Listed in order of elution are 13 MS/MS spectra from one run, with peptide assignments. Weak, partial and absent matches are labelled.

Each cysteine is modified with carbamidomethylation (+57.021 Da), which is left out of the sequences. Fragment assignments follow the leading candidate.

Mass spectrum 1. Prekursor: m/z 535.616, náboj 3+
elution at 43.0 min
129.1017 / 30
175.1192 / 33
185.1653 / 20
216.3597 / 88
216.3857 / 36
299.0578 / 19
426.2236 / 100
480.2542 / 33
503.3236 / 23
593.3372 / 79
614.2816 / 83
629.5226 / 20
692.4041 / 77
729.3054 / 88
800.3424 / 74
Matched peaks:
mz,ion
175.1192,y1
480.2542,b5
593.3372,b6
614.2816,y6
692.4041,b7
729.3054,y7
800.3424,y8
Putative peptide: AGHTLIVLADGMGGHR
How sure: high, 99%
Alternatives: -

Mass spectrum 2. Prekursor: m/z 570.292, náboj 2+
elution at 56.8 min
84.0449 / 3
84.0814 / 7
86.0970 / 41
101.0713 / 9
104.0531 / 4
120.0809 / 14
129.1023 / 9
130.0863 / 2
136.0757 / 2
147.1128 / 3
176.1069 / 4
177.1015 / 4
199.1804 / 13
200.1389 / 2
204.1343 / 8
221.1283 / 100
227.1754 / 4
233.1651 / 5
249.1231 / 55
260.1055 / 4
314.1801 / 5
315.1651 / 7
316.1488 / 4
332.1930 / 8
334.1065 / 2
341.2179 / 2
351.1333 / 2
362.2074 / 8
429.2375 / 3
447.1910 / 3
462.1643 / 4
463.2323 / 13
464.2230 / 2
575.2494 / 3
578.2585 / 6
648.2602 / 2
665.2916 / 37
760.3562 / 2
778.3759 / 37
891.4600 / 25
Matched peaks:
mz,ion
84.0449,imm Q-NH3
84.0814,imm K-NH3
86.0970,imm L/I
101.0713,imm Q
104.0531,imm M
120.0809,imm F
129.1023,y1-H2O
130.0863,y1-NH3
147.1128,y1
199.1804,int(II-CO)
204.1343,y2
221.1283,a2
227.1754,int(II)
249.1231,b2
260.1055,int(MQ)
314.1801,y3-H2O
315.1651,y3-NH3
316.1488,int(ISD)
332.1930,y3
334.1065,int(SDM)
362.2074,b3
429.2375,int(IISD)
447.1910,int(ISDM)
462.1643,int(SDMQ)
463.2323,y4
578.2585,y5
648.2602,y6-NH3
665.2916,y6
778.3759,y7
891.4600,y8
Putative peptide: TFIISDMQGK
How sure: high, 99%
Alternatives: -

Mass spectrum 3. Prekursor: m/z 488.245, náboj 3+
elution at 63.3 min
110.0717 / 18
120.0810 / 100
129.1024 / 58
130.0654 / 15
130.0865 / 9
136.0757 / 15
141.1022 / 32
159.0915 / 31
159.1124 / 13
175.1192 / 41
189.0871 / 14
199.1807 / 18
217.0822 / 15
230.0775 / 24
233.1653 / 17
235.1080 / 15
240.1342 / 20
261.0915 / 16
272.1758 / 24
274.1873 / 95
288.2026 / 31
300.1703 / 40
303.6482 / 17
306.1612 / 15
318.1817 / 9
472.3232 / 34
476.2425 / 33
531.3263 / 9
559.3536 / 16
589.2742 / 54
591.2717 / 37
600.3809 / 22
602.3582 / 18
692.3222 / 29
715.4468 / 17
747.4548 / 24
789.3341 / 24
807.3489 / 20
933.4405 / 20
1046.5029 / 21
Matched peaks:
mz,ion
159.0915,imm W
175.1192,y1
272.1758,a2
274.1873,y2
300.1703,b2
476.2425,y4
591.2717,y5
692.3222,y6
789.3341,y7-H2O
807.3489,y7
Putative peptide: LWVASVDTDSDVR
How sure: high, 99%
Alternatives: -

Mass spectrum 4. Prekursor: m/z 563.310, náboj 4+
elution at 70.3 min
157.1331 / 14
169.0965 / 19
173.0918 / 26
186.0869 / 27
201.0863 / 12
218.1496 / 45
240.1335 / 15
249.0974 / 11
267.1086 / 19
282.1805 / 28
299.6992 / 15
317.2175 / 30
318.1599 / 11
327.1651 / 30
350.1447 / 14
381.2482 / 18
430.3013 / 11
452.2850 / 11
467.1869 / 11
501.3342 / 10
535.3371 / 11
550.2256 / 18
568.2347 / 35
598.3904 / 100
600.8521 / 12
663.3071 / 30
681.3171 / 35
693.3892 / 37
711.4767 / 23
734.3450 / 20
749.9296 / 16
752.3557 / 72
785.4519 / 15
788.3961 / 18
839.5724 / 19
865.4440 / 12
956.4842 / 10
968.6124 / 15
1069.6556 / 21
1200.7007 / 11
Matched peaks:
mz,ion
169.0965,int(PA)
173.0918,a2
186.0869,int(GQ)
201.0863,b2
218.1496,y2
249.0974,int(EH-H2O)
267.1086,int(EH)
282.1805,int(IPA)
299.6992,y6^2+
317.2175,y3
381.2482,int(PAIV)
430.3013,y4
452.2850,int(PAIVA)
467.1869,b4
501.3342,y5
535.3371,y10^2+
550.2256,b5-H2O
568.2347,b5
598.3904,y6
600.8521,y11^2+
663.3071,b6-H2O
681.3171,b6
693.3892,y13^2+
711.4767,y7
734.3450,b7-H2O
749.9296,y14^2+
752.3557,b7
785.4519,y15^2+
839.5724,y8
865.4440,b8
968.6124,y9
1069.6556,y10
1200.7007,y11
Putative peptide: AEEHTIALGQMTEKIPAIVAK
How sure: high, 99%
Alternatives: -

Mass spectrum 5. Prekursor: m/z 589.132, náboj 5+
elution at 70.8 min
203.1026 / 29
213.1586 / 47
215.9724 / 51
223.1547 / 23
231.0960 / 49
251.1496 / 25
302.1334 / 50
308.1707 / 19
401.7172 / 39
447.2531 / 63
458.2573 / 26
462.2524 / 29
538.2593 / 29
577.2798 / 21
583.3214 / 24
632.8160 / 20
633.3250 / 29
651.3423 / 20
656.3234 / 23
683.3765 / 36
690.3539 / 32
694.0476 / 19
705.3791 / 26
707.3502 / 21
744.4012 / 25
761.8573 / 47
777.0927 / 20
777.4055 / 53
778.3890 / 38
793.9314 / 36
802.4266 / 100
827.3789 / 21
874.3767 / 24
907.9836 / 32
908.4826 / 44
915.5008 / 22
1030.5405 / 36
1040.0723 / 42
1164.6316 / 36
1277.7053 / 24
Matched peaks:
mz,ion
213.1586,b2
302.1334,int(TEA)
308.1707,int(AVH)
401.7172,y7^2+
458.2573,y8^2+
462.2524,y4
577.2798,y5
656.3234,int(PKDVSE)
705.3791,y6
777.0927,y22^3+
802.4266,y7
915.5008,y8
1030.5405,y9
1040.0723,y20^2+
Putative peptide: IVTEAVHIATTGRPGPVVIDLPKDVSEK
How sure: fairly high, 90%
Alternatives: -

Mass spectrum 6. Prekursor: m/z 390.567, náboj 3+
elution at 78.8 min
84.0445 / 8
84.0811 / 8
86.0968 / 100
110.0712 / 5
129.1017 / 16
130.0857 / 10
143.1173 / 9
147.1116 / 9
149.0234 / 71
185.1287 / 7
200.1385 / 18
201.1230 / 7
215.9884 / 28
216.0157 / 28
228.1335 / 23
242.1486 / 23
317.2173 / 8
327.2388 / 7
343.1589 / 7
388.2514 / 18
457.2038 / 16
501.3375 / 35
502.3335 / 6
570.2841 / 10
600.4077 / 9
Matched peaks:
mz,ion
84.0811,imm K-NH3
86.0968,imm L/I
129.1017,y1-H2O
130.0857,y1-NH3
147.1116,y1
185.1287,int(LA)
200.1385,a2
228.1335,b2
242.1486,int(LAG)
317.2173,y3
343.1589,b3
388.2514,y4
457.2038,b4
501.3375,y5
570.2841,b5
600.4077,y6
Putative peptide: NLDNIVLAGIK
How sure: high, 99%
Alternatives: -

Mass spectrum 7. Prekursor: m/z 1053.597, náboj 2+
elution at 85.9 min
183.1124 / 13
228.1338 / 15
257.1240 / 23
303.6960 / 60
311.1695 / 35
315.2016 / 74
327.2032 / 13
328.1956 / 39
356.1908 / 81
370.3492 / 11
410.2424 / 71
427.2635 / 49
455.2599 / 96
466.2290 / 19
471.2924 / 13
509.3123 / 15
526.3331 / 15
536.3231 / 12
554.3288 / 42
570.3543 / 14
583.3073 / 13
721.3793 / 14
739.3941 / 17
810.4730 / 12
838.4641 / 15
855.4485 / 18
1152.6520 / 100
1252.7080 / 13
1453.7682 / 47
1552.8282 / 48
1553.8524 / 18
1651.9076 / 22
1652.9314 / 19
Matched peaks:
mz,ion
228.1338,b3
257.1240,int(GAGA)
315.2016,y3
327.2032,int(GAVV)
328.1956,a5
356.1908,b5
427.2635,a6
455.2599,b6
471.2924,y5
526.3331,a7
536.3231,b7-H2O
554.3288,b7
570.3543,y6
583.3073,int(PADVTV)
855.4485,b10
1152.6520,y12
1453.7682,y15
1552.8282,y16
1651.9076,y17
Putative peptide: VGAGAVVVSDVPADVTVVGVPAK
How sure: fairly high, 90%
Alternatives: -

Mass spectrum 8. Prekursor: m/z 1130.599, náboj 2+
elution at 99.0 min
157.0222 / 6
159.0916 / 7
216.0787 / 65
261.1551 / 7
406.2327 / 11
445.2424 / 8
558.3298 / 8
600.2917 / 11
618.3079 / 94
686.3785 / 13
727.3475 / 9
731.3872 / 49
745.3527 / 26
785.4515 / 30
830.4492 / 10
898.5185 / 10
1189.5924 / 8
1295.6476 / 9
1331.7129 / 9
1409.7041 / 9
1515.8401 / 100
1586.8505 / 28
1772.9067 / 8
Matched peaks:
mz,ion
159.0916,imm W
406.2327,y4
445.2424,int(PSFL)
600.2917,y6-H2O
618.3079,y6
686.3785,int(PSFLIQ)
727.3475,b7-H2O
731.3872,y7
745.3527,b7
830.4492,y8
1189.5924,b11
1515.8401,y14
1586.8505,y15
Putative peptide: GKNSTWAPSFLIQVLPDGTTK
How sure: fairly high, 90%
Alternatives: -

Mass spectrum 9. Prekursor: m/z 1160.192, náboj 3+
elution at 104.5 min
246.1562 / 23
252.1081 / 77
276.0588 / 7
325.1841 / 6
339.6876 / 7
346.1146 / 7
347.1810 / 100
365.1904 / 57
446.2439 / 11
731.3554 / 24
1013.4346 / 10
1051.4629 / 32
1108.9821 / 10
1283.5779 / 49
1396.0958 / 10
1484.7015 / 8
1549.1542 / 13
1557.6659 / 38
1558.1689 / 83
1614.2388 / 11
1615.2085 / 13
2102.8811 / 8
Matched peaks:
mz,ion
246.1562,y2
252.1081,b2
325.1841,int(NLP)
339.6876,y5^2+
347.1810,b3-H2O
365.1904,b3
1051.4629,y19^2+
1108.9821,y20^2+
1549.1542,y28-NH3^2+
1557.6659,y28^2+
1558.1689,y28^2+ 13C
1614.2388,y29^2+
Putative peptide: HNLPQVNVMNDDGTMNELAGEFAGMDRFEAR
How sure: low, 60%
Alternatives: -

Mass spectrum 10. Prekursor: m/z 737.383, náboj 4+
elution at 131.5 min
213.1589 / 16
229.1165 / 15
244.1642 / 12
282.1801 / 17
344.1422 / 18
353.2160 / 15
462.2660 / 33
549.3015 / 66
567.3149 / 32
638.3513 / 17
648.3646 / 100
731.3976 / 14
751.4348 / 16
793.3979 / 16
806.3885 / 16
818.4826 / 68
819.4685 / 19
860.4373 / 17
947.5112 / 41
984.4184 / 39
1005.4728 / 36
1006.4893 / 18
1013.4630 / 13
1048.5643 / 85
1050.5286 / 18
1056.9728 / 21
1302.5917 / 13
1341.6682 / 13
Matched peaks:
mz,ion
213.1589,int(IV)
282.1801,int(PAI)
353.2160,int(PAIA)
462.2660,y4
549.3015,y5
567.3149,b6
638.3513,b7
648.3646,y6
751.4348,b8
818.4826,y8
947.5112,y9
1048.5643,y10
Putative peptide: VGEPAIAIGSPLGSDYANSVTEGIVSSLSR
How sure: fairly high, 90%
Alternatives: -

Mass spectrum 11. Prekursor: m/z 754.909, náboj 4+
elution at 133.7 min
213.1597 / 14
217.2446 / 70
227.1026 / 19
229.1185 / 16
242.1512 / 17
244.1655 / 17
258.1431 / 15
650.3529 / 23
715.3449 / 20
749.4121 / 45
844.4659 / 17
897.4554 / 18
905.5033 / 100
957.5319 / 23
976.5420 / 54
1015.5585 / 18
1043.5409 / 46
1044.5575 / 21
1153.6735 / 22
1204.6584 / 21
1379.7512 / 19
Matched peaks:
mz,ion
229.1185,int(ID)
242.1512,int(IAG)
258.1431,y2-H2O
650.3529,y5
749.4121,y6
905.5033,y8
976.5420,y9
1204.6584,y11
Putative peptide: ISPLKPAADAITFDTTGIDIAGVVNFIEK
How sure: low, 60%
Alternatives: -

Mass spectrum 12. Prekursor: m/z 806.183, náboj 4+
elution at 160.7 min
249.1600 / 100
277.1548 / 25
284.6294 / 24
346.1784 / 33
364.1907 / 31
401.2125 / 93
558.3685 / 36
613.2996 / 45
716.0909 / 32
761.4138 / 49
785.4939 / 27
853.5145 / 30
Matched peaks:
mz,ion
249.1600,a2
277.1548,b2
346.1784,b3-H2O
364.1907,b3
558.3685,y5
785.4939,y7
Putative peptide: LYSLNDMDVLLEIKDFLDEGLNIAAIKR
How sure: low, 60%
Alternatives: -

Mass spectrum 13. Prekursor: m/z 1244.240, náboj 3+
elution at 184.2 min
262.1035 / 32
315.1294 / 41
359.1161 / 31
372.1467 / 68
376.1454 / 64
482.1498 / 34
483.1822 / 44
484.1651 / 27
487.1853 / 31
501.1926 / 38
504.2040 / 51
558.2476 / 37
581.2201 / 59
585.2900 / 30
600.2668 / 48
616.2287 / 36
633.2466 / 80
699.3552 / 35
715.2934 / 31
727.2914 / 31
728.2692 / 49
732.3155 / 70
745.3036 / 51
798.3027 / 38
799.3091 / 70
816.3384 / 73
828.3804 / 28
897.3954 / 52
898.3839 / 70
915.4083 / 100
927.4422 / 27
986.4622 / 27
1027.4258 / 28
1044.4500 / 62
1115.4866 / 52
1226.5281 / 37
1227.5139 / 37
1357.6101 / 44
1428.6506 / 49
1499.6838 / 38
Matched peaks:
mz,ion
262.1035,y2
315.1294,b3
359.1161,y3-NH3
376.1454,y3
504.2040,y5
633.2466,y6
715.2934,y7-NH3
727.2914,b7-H2O
728.2692,b7-NH3
732.3155,y7
745.3036,b7
799.3091,b8-NH3
816.3384,b8
897.3954,b9-H2O
898.3839,b9-NH3
915.4083,b9
1027.4258,b10-NH3
1044.4500,b10
1115.4866,b11
1226.5281,b12-H2O
1227.5139,b12-NH3
1357.6101,b13
1428.6506,b14
1499.6838,b15
Putative peptide: QGEDSVEAVEAELAAGETQADSIEEIVEVVEGANEN
How sure: fairly high, 90%
Alternatives: -

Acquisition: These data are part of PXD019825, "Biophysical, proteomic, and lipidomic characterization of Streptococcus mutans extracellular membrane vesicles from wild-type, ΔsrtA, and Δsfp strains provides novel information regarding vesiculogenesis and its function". Derived from Streptococcus mutans serotype C. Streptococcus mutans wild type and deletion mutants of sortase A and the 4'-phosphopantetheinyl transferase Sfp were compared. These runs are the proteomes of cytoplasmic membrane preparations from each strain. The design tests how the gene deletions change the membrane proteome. Experimental condition: material: cytoplasmic membrane; medium: Terleckyj defined medium; genotype: srtA deletion. The protease here was trypsin. Source instrument: Q Exactive HF.